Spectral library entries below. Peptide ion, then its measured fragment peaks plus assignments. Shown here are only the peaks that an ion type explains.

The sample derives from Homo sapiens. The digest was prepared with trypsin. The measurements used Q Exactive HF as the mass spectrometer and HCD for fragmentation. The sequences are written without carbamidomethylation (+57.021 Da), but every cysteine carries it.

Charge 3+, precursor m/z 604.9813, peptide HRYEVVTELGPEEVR
136.076|14% imm. Y / 175.119|27% y1 / 203.103|7% int TE-CO / 227.103|7% int PE / 231.098|9% int TE / 274.187|17% y2 / 293.640|10% b4++ / 315.166|20% y5++ / 343.174|20% b5++ / 392.708|16% b6++
403.231|7% y3 / 434.227|26% b7-H2O++ / 443.232|15% b7++ / 498.749|17% b8-H2O++ / 507.754|19% b8++ / 532.273|10% y4 / 586.274|15% b4 / 629.326|43% y5 / 685.341|30% b5 / 686.346|100% y6
756.414|8% a6 / 784.411|20% b6 / 799.431|33% y7 / 867.447|9% b7-H2O / 885.456|6% b7 / 928.473|11% y8 / 986.505|7% a8 / 1014.500|28% b8 / 1029.523|17% y9
Probability correct: 99%